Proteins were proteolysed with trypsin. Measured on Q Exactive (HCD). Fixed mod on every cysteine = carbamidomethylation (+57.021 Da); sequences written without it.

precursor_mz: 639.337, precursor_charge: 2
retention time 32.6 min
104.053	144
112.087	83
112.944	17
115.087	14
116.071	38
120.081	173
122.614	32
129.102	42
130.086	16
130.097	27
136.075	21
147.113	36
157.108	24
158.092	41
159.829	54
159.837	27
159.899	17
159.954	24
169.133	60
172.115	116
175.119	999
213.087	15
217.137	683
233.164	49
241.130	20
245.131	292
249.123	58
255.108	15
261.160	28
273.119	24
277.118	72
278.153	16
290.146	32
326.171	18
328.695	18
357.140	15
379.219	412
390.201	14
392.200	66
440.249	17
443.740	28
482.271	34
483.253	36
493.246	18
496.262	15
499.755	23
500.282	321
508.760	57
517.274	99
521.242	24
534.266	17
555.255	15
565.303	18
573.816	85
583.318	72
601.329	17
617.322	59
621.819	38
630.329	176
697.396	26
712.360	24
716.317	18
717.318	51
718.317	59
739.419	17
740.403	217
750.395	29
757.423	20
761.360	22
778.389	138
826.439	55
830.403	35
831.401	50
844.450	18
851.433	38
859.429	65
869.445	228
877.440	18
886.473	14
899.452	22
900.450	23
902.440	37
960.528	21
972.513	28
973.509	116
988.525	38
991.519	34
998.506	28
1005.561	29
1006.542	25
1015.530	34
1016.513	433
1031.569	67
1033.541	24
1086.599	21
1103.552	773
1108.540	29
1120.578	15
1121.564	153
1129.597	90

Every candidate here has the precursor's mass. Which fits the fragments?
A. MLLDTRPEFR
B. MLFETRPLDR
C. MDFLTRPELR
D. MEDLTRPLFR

MLFETRPLDR (B). Matched b and y fragment ions: 6 for A, 17 for B, 3 for C and 3 for D.

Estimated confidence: 0.99
Peak annotations:
104.053  Imm-M
112.087  Imm-R-NH3
120.081  Imm-F
157.108  y1-H2O
158.092  y1-NH3
175.119  y1
217.137  a2
233.164  LF-CO internal
245.131  b2
249.123  FE-CO internal
261.160  LF internal
273.119  y2-NH3
277.118  FE internal
290.146  y2
326.171  PLD internal
328.695  y5++
379.219  y6++
390.201  LFE internal
392.200  b3
443.740  y7++
482.271  y4-H2O
483.253  y4-NH3
493.246  a4
500.282  y4
508.760  y8-NH3++
517.274  y8++
521.242  b4
534.266  FETR internal
565.303  y9-NH3++
573.816  y9++
630.329  p-H2O++
739.419  y6-H2O
740.403  y6-NH3
750.395  a6
757.423  y6
761.360  b6-NH3
778.389  b6
869.445  y7-NH3
886.473  y7
960.528  a8
988.525  b8
1015.530  y8-H2O
1016.513  y8-NH3
1033.541  y8
1103.552  b9
1129.597  y9-NH3